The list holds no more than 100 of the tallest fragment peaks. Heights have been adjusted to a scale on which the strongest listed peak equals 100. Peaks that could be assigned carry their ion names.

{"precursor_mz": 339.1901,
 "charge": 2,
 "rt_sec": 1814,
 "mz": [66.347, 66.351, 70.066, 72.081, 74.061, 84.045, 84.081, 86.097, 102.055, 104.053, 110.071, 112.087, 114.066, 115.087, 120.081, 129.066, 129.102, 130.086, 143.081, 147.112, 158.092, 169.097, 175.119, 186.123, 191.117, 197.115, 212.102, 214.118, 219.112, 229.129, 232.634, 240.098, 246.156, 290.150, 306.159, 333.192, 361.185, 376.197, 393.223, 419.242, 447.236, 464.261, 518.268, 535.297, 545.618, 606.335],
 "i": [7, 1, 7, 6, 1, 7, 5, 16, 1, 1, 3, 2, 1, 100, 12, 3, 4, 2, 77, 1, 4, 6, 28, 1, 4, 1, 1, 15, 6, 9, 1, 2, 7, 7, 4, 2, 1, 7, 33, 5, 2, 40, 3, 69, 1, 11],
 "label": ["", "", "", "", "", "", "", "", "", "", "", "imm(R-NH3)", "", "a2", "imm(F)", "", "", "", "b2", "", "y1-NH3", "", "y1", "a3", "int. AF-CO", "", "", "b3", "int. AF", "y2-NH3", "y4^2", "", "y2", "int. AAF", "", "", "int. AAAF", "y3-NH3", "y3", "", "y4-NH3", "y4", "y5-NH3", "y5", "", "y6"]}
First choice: AAAAFAR, probability 0.99
Theoretical neutral mass: 676.3657 Da; Intensity explained: 83%; Source protein: E3 ubiquitin-protein ligase TRIM56 (Trim56, Q80VI1); Precursor neutral mass: 676.366 Da; Stretches of unproven order: none

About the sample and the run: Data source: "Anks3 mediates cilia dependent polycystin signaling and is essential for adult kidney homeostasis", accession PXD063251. Material from Mus musculus was analysed. Sample conditions: strain: Pkd1 flox/flox; Pax8rtTA; TetOCre; material: primary kidney cell culture; extract: anti-Anks3 immunoprecipitate, 75 kDa gel band. Proteins were proteolysed with trypsin. Source instrument: Q Exactive Plus.